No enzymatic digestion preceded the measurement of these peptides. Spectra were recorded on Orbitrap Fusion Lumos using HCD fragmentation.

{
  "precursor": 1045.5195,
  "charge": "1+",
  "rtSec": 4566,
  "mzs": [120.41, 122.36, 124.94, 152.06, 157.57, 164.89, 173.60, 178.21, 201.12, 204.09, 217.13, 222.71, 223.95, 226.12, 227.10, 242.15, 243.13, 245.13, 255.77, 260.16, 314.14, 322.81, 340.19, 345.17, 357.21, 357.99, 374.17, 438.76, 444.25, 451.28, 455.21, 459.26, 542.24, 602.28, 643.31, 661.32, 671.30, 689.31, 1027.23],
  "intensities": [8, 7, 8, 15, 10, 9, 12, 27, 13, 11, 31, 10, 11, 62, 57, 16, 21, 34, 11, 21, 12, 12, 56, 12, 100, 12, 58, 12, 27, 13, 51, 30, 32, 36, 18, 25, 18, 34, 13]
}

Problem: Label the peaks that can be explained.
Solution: y2 = 260.16, y3 = 357.21, y4 = 444.25, b2 = 245.13, b3 = 374.17, b5 = 602.28, b6 = 689.31, y2-H2O = 242.15, y5-NH3 = 542.24, b6-H2O = 671.30, a2 = 217.13, a6 = 661.32, int. PQ = 226.12, int. PE = 227.10, int. EL = 243.13, int. PEL = 340.19, int. PELD = 455.21

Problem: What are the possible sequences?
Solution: FPELDSPQL [0.99]

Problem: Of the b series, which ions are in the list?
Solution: b2, b3, b5 and b6.

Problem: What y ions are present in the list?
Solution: y2, y3 and y4.

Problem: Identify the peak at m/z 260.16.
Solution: Assignment for m/z 260.16: y2, i.e. the last 2 residues (QL), charge 1+.